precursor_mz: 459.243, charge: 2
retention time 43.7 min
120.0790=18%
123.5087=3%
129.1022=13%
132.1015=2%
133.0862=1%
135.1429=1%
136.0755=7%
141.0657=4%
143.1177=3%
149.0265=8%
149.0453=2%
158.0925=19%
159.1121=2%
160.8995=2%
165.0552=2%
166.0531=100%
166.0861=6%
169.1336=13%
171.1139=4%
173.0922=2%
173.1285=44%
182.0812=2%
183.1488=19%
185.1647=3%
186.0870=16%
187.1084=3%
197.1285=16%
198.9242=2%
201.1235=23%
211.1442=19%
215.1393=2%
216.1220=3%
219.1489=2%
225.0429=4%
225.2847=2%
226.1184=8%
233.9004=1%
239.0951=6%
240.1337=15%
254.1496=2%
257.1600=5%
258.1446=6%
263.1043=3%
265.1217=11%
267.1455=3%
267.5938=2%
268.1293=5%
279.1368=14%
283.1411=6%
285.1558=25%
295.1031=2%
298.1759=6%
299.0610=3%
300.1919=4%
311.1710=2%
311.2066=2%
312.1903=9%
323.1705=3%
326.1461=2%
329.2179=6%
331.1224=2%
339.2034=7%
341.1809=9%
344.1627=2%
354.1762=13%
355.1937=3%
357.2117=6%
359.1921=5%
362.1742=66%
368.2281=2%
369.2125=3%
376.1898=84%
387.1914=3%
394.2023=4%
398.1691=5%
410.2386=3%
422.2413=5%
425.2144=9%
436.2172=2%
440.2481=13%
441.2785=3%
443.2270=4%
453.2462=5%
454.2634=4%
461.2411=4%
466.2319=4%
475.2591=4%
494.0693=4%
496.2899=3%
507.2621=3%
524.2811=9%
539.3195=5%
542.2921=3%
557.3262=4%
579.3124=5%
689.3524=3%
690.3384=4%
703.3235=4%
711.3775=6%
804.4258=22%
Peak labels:
m/z 158.0925: a2
m/z 166.0531: y1
m/z 186.0870: b2
m/z 215.1393: y2-CH4SO
m/z 240.1337: int(VAS-H2O)
m/z 257.1600: a3
m/z 258.1446: int(VAS)
m/z 267.1455: b3-H2O
m/z 268.1293: b3-NH3
m/z 279.1368: y2
m/z 285.1558: b3
m/z 312.1903: y3-CH4SO
m/z 357.2117: int(VASV)
m/z 376.1898: y3
m/z 425.2144: b5-H2O
m/z 443.2270: b5
m/z 475.2591: y4
m/z 524.2811: b6-H2O
m/z 542.2921: b6
First choice: NAVASVPIM(ox) (0.99)
Calculated mass: 916.4688 Da | Share of listed intensity explained: 39% | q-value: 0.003 | Protein: Histone-lysine N-methyltransferase EZH2 (EZH2, Q15910) | Residues: 102-110 | Taxon: Homo sapiens | Order not fixed by the main ion series: N1-A2, A4-S5

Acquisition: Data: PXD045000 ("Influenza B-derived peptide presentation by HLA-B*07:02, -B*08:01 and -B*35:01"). The sample comes from Homo sapiens. Sample details: strain: C1R.B*35:01; material: B-lymphoblastoid cells; genotype: transfected with HLA-B*35:01; treatment: uninfected; extract: HLA class I peptides immunopurified with W6/32 antibody; fraction: pool 8. Peptides analyzed as is, no protease digest. For these measurements the instrument was Q Exactive.